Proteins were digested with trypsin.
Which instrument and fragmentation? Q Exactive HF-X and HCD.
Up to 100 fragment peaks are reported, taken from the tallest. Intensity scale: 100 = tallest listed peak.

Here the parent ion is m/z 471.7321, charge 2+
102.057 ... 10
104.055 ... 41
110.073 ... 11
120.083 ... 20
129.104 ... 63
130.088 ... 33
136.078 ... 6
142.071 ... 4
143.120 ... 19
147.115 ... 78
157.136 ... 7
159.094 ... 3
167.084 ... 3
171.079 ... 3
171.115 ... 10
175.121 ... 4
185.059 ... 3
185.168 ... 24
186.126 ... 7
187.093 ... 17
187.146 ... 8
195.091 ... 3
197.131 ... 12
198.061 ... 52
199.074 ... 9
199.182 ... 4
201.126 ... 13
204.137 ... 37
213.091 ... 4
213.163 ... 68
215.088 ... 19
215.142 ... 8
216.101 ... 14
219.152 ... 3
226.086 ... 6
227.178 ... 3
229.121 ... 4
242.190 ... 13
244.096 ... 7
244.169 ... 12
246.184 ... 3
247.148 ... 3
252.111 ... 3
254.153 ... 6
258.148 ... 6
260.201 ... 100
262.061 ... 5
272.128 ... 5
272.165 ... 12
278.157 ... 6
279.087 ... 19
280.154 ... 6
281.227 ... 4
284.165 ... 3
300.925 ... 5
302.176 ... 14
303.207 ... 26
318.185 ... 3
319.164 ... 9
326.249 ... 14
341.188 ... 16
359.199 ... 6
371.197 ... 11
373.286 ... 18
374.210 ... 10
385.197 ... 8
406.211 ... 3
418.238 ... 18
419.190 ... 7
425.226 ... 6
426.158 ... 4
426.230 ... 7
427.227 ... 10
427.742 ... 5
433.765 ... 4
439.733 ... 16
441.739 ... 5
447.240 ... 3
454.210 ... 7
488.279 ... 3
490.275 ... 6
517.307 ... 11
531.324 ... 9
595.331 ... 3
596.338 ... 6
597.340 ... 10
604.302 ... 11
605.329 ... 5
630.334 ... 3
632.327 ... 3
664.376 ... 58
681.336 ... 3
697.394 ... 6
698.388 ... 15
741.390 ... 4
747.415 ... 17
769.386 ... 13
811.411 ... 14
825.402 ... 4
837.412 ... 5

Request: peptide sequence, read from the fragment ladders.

The precursor ion (m/z 471.7321, charge 2+) has a neutral mass of 941.450 Da.

For the y series, read from the C-terminus and start from water plus a proton (19.018):
y1 147.115: +128.097 = K
y2 246.184: +99.069 = V
y3 303.207: +57.023 = G
y4 418.238: +115.031 = D
y5 517.307: +99.069 = V
y6 664.376: +147.069 = F
y7 811.411: +147.035 = M(+15.99)
MH+ - last y ion: 131.05 = M

Series: b; read from: N-terminus; start: a proton (1.007):
b2 279.087: +278.080 = a gap that may be D + Y, or M + M(+15.99) (this step gives no order)
b3 426.158: +147.071 = F

The matched sequence, MM[+15.9949]FVDGVK, has a theoretical mass of 941.435 Da.

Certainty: very strong
Labelled peaks:
immonium M 104.055
immonium F 120.083
y1-H2O 129.104
y1-NH3 130.088
y1 147.115
b2-CH4SO 215.088
y2 246.184
VDG internal 272.128
b2 279.087
y3 303.207
VDGV internal 371.197
y7-CH4SO^2 374.210
y7^2 406.211
y4 418.238
b3 426.158
parent-CH4SO^2 439.733
y5 517.307
y6 664.376
y7-CH4SO 747.415
y7 811.411